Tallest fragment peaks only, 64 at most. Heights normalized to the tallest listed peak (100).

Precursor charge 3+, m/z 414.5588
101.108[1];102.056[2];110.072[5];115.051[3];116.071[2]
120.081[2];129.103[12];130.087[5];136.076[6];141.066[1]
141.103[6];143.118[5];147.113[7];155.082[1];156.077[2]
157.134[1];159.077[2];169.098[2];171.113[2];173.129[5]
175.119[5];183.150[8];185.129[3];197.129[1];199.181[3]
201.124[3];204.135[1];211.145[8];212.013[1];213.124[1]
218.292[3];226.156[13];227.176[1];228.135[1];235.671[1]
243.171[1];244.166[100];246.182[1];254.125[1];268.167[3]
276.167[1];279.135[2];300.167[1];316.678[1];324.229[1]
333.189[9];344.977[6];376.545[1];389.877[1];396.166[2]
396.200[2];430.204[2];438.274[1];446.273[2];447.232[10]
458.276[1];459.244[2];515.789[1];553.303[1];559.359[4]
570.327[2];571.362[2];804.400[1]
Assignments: y1 175.119, y2 276.167, y3 333.189, y4 447.232, y6 804.400, b2 211.145, b3 324.229, b4 438.274, b5 553.303, y4-NH3 430.204, a2 183.150
Matches: {"PLLNDK[GG]NGTR": "near certain"}
Monoisotopic mass: 1240.6524 Da
Error: +1.7 ppm
Bond coverage: 8 of 9
Protein match: Protein NDRG3 (NDRG3, Q9UGV2)
Location: 14-23
Precursor neutral mass: 1240.655 Da
Order not shown by the fragments: P1-L2

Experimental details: The sample analysed here came from Homo sapiens. The study develops a data-independent acquisition workflow for antibody-enriched diGly (ubiquitin remnant) peptides and applies it to TNF signaling and the circadian ubiquitinome in human cell lines. Conditions of this sample: strain: U2OS; material: cells; treatment: MG132 (proteasome inhibitor); dose: 10 µM; time: 4 h; medium: DMEM with 10% fetal bovine serum; extract: diGly (K-ε-GG) antibody enrichment; fraction: pool P1. The proteins were cleaved with trypsin. Data were collected with HCD fragmentation on Q Exactive.